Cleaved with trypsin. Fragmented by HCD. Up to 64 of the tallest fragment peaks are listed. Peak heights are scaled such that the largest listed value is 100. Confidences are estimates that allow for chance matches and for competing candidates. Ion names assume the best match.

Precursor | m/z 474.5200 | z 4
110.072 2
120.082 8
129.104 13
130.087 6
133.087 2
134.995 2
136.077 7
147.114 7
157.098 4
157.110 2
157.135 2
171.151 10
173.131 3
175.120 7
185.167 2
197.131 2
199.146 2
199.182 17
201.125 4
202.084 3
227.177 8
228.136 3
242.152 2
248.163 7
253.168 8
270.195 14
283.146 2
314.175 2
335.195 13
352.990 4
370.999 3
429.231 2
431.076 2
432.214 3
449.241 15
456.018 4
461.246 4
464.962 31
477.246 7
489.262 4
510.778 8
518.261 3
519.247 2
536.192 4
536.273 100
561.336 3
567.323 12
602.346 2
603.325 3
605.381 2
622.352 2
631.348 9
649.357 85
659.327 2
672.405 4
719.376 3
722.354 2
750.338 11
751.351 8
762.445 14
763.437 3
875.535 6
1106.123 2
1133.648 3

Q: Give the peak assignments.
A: 147.114 = y1+; 248.163 = y2+; 335.195 = y3+; 449.241 = y4+; 536.273 = y5+; 649.357 = y6+; 762.445 = y7+; 875.535 = y8+; 270.195 = b2+; 561.336 = b5+; 461.246 = b8++; 510.778 = b9++; 1133.648 = b10+; 567.323 = b10++; 129.104 = y1-H2O+; 130.087 = y1-NH3+; 432.214 = y4-NH3+; 518.261 = y5-H2O+; 519.247 = y5-NH3+; 631.348 = y6-H2O+; 253.168 = b2-NH3+; 175.120 = b3-H2O++; 171.151 = internal VV-CO; 173.131 = internal LS-CO; 199.146 = internal VV; 199.182 = internal LI-CO; 201.125 = internal LS; 202.084 = internal SN; 227.177 = internal LI; 110.072 = immonium H

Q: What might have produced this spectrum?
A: LRPGHM(+15.99)NVVLILSNSTK
Certainty: strong, 90%

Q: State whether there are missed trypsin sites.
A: No, none.

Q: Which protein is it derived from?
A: DnaJ homolog subfamily C member 16 (DNAJC16, Q9Y2G8), residues 618 to 634.

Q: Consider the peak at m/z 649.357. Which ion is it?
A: The annotation at m/z 649.357 is y6+, which stands for the last 6 residues (LSNSTK), charge 1+.

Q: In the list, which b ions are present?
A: b2, b5, b8, b9 and b10.